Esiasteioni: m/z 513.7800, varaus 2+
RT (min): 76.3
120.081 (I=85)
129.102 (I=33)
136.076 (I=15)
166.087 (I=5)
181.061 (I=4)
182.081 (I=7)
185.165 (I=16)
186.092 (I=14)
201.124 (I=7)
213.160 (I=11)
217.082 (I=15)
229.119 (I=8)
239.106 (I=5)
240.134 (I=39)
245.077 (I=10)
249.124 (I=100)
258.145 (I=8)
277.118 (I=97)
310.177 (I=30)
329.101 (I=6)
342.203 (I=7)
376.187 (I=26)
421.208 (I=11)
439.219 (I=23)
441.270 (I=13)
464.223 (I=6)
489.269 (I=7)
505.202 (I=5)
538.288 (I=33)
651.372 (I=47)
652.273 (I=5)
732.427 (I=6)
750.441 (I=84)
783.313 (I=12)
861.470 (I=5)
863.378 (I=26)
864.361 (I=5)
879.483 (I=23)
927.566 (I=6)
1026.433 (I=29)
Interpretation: FEVLVEKY (very high)
Mods: none; Molecular formula: C50H75N9O14; Calculated monoisotopic mass: 1025.5433 Da; Mass error: +2.0 ppm; Matched intensity: 79%; Bond coverage: 7 of 7; Organism: Homo sapiens; Observed mass: 1025.545 Da
Marked peaks:
120.081 (I=85) Imm-F
129.102 (I=33) n/a
136.076 (I=15) Imm-Y
166.087 (I=5) n/a
181.061 (I=4) n/a
182.081 (I=7) y1
185.165 (I=16) VL-CO internal
186.092 (I=14) n/a
201.124 (I=7) EV-CO internal
213.160 (I=11) VL internal
217.082 (I=15) n/a
229.119 (I=8) EV internal
239.106 (I=5) n/a
240.134 (I=39) EK-H2O internal
245.077 (I=10) n/a
249.124 (I=100) a2
258.145 (I=8) EK internal
277.118 (I=97) b2
310.177 (I=30) y2
329.101 (I=6) n/a
342.203 (I=7) EVL internal
376.187 (I=26) b3
421.208 (I=11) y3-H2O
439.219 (I=23) y3
441.270 (I=13) EVLV internal
464.223 (I=6) n/a
489.269 (I=7) b4
505.202 (I=5) n/a
538.288 (I=33) y4
651.372 (I=47) y5
652.273 (I=5) n/a
732.427 (I=6) y6-H2O
750.441 (I=84) y6
783.313 (I=12) n/a
861.470 (I=5) y7-H2O
863.378 (I=26) n/a
864.361 (I=5) n/a
879.483 (I=23) y7
927.566 (I=6) n/a
1026.433 (I=29) n/a

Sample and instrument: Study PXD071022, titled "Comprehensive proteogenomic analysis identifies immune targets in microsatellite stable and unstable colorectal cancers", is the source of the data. Species sampled: Homo sapiens. Experimental condition: material: primary tumor tissue (large intestine); clinical group: colorectal adenocarcinoma; extract: HLA class I peptides (W6/32 immunoprecipitation). Prep note: protease digestion skipped. Measured on Orbitrap Ascend.